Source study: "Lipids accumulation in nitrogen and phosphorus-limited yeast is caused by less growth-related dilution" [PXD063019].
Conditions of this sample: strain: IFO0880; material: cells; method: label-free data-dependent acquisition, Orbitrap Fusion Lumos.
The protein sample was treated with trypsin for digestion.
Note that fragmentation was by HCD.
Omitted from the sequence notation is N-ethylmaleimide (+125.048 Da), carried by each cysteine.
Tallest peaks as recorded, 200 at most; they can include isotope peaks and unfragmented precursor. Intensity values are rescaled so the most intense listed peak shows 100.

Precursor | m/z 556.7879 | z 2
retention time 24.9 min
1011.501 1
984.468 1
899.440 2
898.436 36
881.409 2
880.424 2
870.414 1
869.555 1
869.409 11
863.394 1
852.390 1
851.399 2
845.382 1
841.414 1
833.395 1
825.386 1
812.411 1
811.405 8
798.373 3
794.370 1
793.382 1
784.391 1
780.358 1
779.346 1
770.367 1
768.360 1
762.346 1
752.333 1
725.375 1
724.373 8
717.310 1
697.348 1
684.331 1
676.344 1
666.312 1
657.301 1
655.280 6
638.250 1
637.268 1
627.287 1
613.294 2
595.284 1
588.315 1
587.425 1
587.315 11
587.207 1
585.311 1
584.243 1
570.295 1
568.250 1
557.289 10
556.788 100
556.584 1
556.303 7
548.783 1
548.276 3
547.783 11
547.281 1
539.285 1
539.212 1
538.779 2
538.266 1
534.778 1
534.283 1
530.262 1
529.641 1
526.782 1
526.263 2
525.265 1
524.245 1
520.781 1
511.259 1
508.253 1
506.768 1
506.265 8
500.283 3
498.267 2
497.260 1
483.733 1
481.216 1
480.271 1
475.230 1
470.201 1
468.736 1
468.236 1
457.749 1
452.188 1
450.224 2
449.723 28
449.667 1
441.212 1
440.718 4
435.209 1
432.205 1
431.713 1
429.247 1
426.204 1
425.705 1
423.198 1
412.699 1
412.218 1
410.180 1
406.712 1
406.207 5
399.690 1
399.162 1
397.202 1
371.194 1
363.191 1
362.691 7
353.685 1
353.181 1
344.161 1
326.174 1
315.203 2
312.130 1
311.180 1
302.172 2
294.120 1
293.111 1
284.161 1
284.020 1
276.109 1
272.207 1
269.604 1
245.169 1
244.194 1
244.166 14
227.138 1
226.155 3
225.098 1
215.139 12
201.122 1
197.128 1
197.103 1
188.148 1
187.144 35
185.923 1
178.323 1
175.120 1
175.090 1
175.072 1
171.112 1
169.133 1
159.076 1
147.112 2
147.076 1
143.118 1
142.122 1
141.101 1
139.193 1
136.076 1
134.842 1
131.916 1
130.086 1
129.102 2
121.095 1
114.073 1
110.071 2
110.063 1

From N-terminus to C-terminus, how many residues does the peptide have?
11 amino acid residues.

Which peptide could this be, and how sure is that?
1) TLSSHSANAPK (99%)

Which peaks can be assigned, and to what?
- p++, 556.788
- y9+, 898.436
- a2+, 187.144
- y9++, 449.723
- y2+, 244.166
- b2+, 215.139
- b9+, 869.409
- y6+, 587.315
- p-H2O++, 547.783
- p++ isotope, 557.289
- y8+, 811.405
- y7+, 724.373
- y10++, 506.265
- y7++, 362.691
- y8++, 406.207
- y9-H2O++, 440.718
- p-NH3++, 548.276
- b8+, 798.373
- y5+, 500.283
- y2-H2O+, 226.155
- y1-H2O+, 129.102
- y3+, 315.203
- y9+ isotope, 899.440
- b9-H2O+, 851.399
- y1+, 147.112
- b5+, 526.263
- y9++ isotope, 450.224
- imm(H), 110.071
- y9-H2O+, 880.424
- b3+, 302.172
- y9-NH3+, 881.409
- a5+, 498.267
- b6+, 613.294
- b3-H2O+, 284.161
- y4+, 429.247
- y9-NH3++, 441.212
- b5-H2O+, 508.253
- y8-H2O++, 397.202
- internal-SH, 225.098
- internal-SSH, 312.130
- b4-H2O+, 371.194
- y10-H2O++, 497.260
- y7-H2O++, 353.685
- b7+, 684.331
- y1-NH3+, 130.086
- a9+, 841.414
- b8-H2O+, 780.358
- y7+ isotope, 725.375
- internal-SSHS, 399.162
- b8++, 399.690
- b9++, 435.209
- internal-SSH-H2O, 294.120
- y6+ isotope, 588.315
- y8++ isotope, 406.712
- b6-H2O+, 595.284
- b9-NH3+, 852.390
- a2+ isotope, 188.148
- b9+ isotope, 870.414
- y2+ isotope, 245.169
- p-NH3++ isotope, 548.783
- y10++ isotope, 506.768
- internal-SS, 175.072
- y8+ isotope, 812.411
- internal-LS, 201.122
- internal-SS-CO, 147.076
- b9-H2O++, 426.204
- b10++, 483.733
- internal-HSAN, 410.180
- y2-NH3+, 227.138
- y4-NH3+, 412.218
- internal-SH-CO, 197.103
- y7++ isotope, 363.191
- internal-SA, 159.076
- b2-H2O+, 197.128

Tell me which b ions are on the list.
b2, b3, b5, b6, b7, b8, b9 and b10.

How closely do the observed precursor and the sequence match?
Error in ppm: -0.8 (calculated m/z 556.7884).

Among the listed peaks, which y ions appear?
y1, y2, y3, y4, y5, y6, y7, y8, y9 and y10.